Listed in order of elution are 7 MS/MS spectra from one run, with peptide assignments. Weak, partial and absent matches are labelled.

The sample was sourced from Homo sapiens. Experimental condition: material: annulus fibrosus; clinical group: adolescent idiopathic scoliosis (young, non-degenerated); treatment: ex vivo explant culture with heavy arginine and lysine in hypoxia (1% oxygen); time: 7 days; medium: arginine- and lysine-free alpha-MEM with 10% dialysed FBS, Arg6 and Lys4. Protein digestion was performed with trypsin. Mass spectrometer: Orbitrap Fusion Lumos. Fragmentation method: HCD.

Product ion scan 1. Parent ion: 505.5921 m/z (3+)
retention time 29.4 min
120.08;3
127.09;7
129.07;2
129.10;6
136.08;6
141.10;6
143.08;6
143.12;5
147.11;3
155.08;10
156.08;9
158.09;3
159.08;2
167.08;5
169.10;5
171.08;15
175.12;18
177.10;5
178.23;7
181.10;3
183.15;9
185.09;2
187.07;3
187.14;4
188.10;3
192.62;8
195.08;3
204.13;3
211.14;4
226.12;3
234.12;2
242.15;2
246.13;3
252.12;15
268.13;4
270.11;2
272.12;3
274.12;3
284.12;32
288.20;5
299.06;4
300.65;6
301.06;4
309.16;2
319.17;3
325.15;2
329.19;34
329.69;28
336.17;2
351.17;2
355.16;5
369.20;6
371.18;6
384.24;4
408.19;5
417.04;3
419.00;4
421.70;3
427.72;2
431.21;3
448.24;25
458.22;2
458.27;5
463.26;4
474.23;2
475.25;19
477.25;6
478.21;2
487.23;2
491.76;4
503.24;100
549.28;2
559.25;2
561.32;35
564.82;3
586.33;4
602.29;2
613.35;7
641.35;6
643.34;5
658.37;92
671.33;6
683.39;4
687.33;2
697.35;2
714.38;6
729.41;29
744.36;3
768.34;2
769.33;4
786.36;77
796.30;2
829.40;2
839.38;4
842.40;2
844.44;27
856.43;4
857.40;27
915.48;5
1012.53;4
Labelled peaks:
int PA-CO	141.10
y1-NH3	158.09
int SA	159.08
int PA	169.10
y1	175.12
int PL-CO	183.15
int AD	187.07
int PL	211.14
int LC(cam)-CO	246.13
b4^2+	252.12
int LC(cam)	274.12
int PAD	284.12
y2	288.20
b5^2+	300.65
y5^2+	329.69
b6^2+	336.17
int PADA	355.16
int PLC(cam)	371.18
y3-NH3	431.21
y3	448.24
a4	475.25
b4	503.24
y4	561.32
y5-NH3	641.35
a6	643.34
y5	658.37
b6	671.33
y6	729.41
b7-NH3	769.33
b7	786.36
a8	829.40
b8-H2O	839.38
y7	844.44
b8	857.40
y8	915.48
y9	1012.53
Possible identities:
1. (cam)-RSAMPADAPLC(cam)LR: fair

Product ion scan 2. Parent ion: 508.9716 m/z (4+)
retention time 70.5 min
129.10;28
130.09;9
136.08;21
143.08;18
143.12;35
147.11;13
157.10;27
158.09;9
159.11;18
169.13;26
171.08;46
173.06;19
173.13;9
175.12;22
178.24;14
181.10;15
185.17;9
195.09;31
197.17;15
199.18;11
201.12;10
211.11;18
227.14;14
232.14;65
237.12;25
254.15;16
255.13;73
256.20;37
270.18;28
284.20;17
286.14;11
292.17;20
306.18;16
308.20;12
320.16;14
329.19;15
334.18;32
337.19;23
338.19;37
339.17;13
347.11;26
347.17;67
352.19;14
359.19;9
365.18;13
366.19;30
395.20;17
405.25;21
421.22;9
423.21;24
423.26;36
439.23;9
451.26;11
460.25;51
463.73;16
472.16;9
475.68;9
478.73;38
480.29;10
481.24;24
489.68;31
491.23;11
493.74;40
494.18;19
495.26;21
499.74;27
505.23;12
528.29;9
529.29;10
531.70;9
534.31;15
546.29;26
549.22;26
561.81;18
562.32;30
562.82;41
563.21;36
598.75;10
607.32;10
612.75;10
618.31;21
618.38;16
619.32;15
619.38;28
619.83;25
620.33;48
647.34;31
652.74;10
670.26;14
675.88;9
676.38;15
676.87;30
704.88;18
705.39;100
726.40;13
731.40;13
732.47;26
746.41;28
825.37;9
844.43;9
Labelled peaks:
y1-NH3	158.09
y1	175.12
b2	195.09
y2	232.14
y6-NH3^2+	339.17
y3	347.17
y4	460.25
b8^2+	489.68
b9^2+	563.21
y5	607.32
b10^2+	612.75
b11^2+	670.26
Possible identities:
1. GHGEDH(cam)C(cam)QFVDSFLDGR: tentative
2. (cam)-GHGEDHC(cam)QFVDSFLDGR: speculative
3. GHGE(cam)DHC(cam)QFVDSFLDGR: speculative
4. GHGED(cam)HC(cam)QFVDSFLDGR: speculative

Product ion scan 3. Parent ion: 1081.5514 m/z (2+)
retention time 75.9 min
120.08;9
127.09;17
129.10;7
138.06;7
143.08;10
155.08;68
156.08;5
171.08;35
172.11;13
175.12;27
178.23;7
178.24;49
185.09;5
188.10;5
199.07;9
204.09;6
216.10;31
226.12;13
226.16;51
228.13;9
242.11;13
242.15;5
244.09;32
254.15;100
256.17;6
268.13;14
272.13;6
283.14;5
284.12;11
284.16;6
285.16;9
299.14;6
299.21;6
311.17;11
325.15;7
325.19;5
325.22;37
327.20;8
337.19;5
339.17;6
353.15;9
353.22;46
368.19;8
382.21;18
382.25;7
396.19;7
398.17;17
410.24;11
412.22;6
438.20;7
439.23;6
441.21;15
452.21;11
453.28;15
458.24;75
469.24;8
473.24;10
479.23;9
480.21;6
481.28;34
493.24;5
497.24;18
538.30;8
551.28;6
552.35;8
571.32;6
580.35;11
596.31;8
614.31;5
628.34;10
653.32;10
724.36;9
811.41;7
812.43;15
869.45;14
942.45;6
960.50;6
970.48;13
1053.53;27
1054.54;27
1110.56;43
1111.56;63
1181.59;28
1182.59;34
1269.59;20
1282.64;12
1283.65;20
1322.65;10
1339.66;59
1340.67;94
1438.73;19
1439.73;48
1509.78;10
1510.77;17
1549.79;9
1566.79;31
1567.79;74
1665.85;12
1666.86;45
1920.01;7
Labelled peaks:
y1	175.12
a2	216.10
int AGP	226.12
int VGA	228.13
int GPS	242.11
b2	244.09
int PGV	254.15
int GVV	256.17
int EPG	284.12
int GAVG	285.16
int GPSG	299.14
int GLPG	325.19
int VVGA	327.20
int PSGP	339.17
int PGVV	353.22
b4	398.17
int PGVVG	410.24
y4-NH3	441.21
y4	458.24
a5	469.24
b5-H2O	479.23
int PGVVGA	481.28
b5	497.24
y5	571.32
b6	596.31
y6	628.34
b7	653.32
b8	724.36
y8	812.43
y9	869.45
y11	1053.53
y11 iso1	1054.54
y12	1110.56
y13	1181.59
y13 iso1	1182.59
y14	1282.64
y15	1339.66
y15 iso1	1340.67
y16	1438.73
y17	1509.78
y17 iso1	1510.77
y18	1566.79
y19	1665.85
Possible identities:
1. (cam)-GEPGVVGAVGTAGPSGPSGLPGER: tentative
2. GE(cam)PGVVGAVGTAGPSGPSGLPGER: speculative

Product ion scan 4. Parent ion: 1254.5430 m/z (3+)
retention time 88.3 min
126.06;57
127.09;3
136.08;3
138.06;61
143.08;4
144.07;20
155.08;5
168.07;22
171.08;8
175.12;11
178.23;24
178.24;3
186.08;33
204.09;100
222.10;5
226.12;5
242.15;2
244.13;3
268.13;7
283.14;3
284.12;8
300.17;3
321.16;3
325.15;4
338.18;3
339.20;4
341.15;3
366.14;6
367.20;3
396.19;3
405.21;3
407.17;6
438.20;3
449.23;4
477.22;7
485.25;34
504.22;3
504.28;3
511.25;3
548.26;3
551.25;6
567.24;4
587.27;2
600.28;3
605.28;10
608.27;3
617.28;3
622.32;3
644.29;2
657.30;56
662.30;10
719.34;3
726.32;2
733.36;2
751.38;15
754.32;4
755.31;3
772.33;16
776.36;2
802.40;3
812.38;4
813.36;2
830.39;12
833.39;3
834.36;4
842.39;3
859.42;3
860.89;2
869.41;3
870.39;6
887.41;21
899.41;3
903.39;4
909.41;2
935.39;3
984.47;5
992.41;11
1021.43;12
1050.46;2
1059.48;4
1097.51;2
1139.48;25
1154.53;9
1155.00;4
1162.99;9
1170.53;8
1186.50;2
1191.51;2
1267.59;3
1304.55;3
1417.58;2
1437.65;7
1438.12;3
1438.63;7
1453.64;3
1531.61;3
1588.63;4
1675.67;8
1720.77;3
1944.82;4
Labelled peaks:
a2	127.09
immonium Y	136.08
int P(ox)G-CO	143.08
b2	155.08
int P(ox)G	171.08
y1	175.12
int PQ	226.12
int GVS	244.13
int GPP(ox)	268.13
b3	283.14
int P(ox)GP(ox)	284.12
y2-NH3	321.16
int GPP(ox)G	325.15
y2	338.18
int GP(ox)P(ox)G	341.15
int PP(ox)GV	367.20
int P(ox)GPP(ox)G	438.20
a5	449.23
b5	477.22
y3	485.25
int PP(ox)GVSG	511.25
int PQGHQ	548.26
int PP(ox)GP(ox)P(ox)G	551.25
int P(ox)GP(ox)P(ox)GP(ox)	567.24
b6-H2O	587.27
y4	600.28
b6	605.28
b7-H2O	644.29
y5	657.30
b7	662.30
b16^2+	719.34
y6-H2O	754.32
y6-NH3	755.31
y6	772.33
a9	802.40
b9-H2O	812.38
b9-NH3	813.36
b9	830.39
a10	859.42
b19^2+	860.89
b10-H2O	869.41
b10-NH3	870.39
b10	887.41
b20^2+	909.41
y7	935.39
b11	984.47
y8	992.41
y19^2+	1021.43
b12	1097.51
y9	1139.48
b13	1154.53
y22^2+	1162.99
y23^2+	1191.51
b14	1267.59
y25^2+	1304.55
y11	1417.58
b16	1437.65
y28^2+	1438.12
y28^2+ iso1	1438.63
y13	1531.61
y14	1588.63
y15	1675.67
b19	1720.77
y18	1944.82
Possible identities:
1. GPQGHQGPAGPP(ox)GP(ox)P(ox)GP(ox)P(ox)GPP(ox)GVSGGGYDFGYDGDFYR: fair

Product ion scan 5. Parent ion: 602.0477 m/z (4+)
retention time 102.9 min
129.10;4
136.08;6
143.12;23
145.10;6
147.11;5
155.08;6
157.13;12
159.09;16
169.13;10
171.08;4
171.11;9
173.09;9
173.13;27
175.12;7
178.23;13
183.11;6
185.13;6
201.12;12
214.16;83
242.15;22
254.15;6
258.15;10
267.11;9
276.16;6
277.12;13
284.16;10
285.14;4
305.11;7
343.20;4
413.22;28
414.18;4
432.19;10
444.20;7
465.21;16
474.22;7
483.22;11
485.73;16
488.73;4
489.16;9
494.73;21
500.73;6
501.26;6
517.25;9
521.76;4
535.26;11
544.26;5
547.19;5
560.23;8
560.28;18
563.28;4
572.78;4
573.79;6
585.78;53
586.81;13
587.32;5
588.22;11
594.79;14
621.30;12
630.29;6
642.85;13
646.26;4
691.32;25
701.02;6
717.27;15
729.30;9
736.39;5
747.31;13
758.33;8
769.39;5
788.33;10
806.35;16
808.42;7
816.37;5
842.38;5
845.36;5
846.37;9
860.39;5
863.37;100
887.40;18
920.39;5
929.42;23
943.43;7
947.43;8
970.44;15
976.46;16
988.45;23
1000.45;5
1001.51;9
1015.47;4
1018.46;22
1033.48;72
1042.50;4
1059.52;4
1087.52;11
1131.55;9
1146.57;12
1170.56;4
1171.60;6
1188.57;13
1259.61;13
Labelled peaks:
y1-H2O	129.10
int IG-CO	143.12
int TA-CO	145.10
y1	147.11
int TA-H2O	155.08
int AI-CO	157.13
int IG	171.11
int TA	173.09
int VT-CO	173.13
int VT-H2O	183.11
int AI	185.13
int VT	201.12
a2	214.16
b2	242.15
y2-H2O	258.15
int HE	267.11
y2	276.16
int FH	285.14
int TAIG	343.20
y3	413.22
y7^2+	432.19
b7^2+	444.20
b8-H2O^2+	485.73
y8^2+	488.73
b8^2+	494.73
y9^2+	517.25
b9-H2O^2+	535.26
b9^2+	544.26
int C(cam)DRD	547.19
y4	560.28
y10^2+	573.79
b10-H2O^2+	585.78
b10^2+	594.79
b11-H2O^2+	621.30
y5	691.32
b6	788.33
y6	806.35
y7-H2O	845.36
y7	863.37
b7	887.40
b8-H2O	970.44
y8	976.46
b8	988.45
y9-H2O	1015.47
y9	1033.48
a9	1059.52
b9	1087.52
y10	1146.57
b10-H2O	1170.56
b10	1188.57
b11	1259.61
Possible identities:
1. (cam)-ALC(cam)DRDVTVTAIGIGDMFHEK: tentative
2. ALC(cam)DRD(cam)VTVTAIGIGDMFHEK: speculative
3. ALC(cam)D(cam)RDVTVTAIGIGDMFHEK: speculative

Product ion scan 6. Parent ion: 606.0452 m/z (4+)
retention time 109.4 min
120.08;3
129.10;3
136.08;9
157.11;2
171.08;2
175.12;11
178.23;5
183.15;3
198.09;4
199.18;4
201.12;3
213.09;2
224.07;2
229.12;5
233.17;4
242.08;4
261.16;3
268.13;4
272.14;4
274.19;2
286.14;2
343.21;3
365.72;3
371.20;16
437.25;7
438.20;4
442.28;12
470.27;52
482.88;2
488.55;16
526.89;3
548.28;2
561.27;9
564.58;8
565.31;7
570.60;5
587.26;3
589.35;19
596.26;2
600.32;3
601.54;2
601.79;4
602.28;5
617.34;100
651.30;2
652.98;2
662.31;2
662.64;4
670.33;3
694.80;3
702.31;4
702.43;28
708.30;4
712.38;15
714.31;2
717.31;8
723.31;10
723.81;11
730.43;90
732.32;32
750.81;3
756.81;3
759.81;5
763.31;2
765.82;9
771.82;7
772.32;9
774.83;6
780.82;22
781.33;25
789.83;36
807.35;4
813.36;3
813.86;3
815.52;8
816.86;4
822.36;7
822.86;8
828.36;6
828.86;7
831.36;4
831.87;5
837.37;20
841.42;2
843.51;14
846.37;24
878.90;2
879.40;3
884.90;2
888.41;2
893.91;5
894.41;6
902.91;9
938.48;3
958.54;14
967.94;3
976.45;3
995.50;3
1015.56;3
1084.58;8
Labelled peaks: -
Possible identities: no reliable match

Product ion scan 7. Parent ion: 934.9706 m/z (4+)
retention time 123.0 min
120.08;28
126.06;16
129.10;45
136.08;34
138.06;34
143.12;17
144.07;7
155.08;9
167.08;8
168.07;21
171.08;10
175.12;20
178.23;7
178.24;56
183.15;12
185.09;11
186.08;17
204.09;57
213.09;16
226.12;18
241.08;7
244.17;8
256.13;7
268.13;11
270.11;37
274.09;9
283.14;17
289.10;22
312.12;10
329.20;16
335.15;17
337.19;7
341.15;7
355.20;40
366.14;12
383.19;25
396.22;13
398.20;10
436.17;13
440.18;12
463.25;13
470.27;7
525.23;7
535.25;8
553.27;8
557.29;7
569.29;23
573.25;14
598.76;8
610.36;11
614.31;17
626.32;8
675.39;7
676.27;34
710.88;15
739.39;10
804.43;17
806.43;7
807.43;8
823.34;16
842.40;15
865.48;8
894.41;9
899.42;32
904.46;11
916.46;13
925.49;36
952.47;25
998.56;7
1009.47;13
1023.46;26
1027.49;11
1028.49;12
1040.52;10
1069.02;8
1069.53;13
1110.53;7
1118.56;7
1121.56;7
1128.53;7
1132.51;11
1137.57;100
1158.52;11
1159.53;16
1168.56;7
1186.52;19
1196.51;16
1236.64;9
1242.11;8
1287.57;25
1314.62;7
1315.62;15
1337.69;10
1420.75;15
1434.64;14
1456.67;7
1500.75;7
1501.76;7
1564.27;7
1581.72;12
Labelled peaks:
immonium F	120.08
y1-H2O	129.10
immonium Y	136.08
int GAP	226.12
y2	244.17
int PSA	256.13
int PDG	270.11
y4-NH3	355.20
int PDGL	383.19
y8^2+	463.25
y10^2+	569.29
b6	610.36
int PSALEQ	626.32
y6	675.39
b9	865.48
y8	925.49
y9	1040.52
b19^2+	1069.02
b19^2+ iso1	1069.53
b20^2+	1118.56
y10	1137.57
y11	1236.64
b22-NH3^2+	1242.11
y12	1337.69
y13	1500.75
y13 iso1	1501.76
Possible identities:
1. KVPDGLPSALEQLYMEHNNVYTVPDSYFRGAPK at M+1: good
Species: Homo sapiens